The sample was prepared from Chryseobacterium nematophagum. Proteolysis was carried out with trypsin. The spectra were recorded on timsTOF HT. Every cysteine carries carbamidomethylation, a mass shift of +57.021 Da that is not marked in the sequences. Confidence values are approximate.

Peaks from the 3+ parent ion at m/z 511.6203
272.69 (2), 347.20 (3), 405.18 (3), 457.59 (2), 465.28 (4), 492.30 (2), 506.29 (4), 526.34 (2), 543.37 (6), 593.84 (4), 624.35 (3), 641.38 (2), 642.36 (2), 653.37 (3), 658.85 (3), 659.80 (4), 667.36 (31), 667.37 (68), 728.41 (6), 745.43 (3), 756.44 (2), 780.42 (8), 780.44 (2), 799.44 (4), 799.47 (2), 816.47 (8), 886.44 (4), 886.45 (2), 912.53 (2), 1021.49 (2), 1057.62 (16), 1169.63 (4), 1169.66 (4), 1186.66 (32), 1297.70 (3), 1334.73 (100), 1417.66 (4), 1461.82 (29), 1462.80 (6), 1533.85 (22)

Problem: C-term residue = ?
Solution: R, arginine.

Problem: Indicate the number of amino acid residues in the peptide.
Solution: 13 residues.

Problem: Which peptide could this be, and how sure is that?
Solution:
#1 AKFEQLASDLVRR (99%)

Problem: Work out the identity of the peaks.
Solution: 745.43 (y6+); 816.47 (y7+); 465.28 (y8++); 1057.62 (y9+); 1186.66 (y10+); 667.37 (y11++); 1461.82 (y12+); 526.34 (y4-NH3+); 641.38 (y5-NH3+); 728.41 (y6-NH3+); 799.44 (y7-NH3+); 912.53 (y8-NH3+); 1169.63 (y10-NH3+); 658.85 (y11-NH3++); 405.18 (int(FEQ))